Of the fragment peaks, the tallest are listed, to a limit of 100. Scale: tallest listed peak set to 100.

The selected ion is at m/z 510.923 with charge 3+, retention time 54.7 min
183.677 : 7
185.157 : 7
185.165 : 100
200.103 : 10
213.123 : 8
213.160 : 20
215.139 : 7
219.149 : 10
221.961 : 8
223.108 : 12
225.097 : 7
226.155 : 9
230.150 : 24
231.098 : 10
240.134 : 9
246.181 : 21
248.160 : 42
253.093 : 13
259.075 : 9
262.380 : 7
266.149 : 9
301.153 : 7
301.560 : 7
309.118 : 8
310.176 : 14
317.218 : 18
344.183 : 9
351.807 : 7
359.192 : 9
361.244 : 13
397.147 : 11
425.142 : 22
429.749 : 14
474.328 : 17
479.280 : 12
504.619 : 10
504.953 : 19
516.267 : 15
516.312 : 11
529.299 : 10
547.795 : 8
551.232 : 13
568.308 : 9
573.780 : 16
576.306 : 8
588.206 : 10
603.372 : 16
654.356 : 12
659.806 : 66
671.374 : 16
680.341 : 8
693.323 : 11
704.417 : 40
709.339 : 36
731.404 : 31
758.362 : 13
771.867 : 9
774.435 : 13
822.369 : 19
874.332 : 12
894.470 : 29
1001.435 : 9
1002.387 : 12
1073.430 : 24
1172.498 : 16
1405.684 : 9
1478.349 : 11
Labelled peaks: [(246.18, "y2"), (317.22, "y3"), (516.31, "y5"), (731.40, "y7"), (894.47, "y8"), (516.27, "y9 2+"), (573.78, "y10 2+"), (659.81, "y12 2+"), (709.34, "y13 2+"), (213.16, "b2"), (185.17, "a2"), (301.15, "int. TAQ"), (425.14, "int. GDDH")]
Interpretation: IVGDDHYNTAQAVK (secure)
Mods: none | Formula: C66H103N19O23 | Theoretical neutral mass: 1529.7474 Da | Explained intensity: 37% | Bonds covered: 9 of 13 | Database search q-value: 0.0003 | From protein: ATP synthase subunit beta 2 (atpD2, Q8KAC9) | Species: Chlorobaculum tepidum | Neutral mass: 1529.747 Da | Cleavage: one end was not made by the enzyme | Residues whose order the peaks leave open: G3-D4, N8-T9, A10-Q11, V13-K14

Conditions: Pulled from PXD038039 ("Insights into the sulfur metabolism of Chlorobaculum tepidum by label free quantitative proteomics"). The sample comes from Chlorobaculum tepidum TLS. The sample: material: whole cell lysate; time: 20 hours post incubation. The proteins underwent trypsin digestion. Fragmentation: HCD.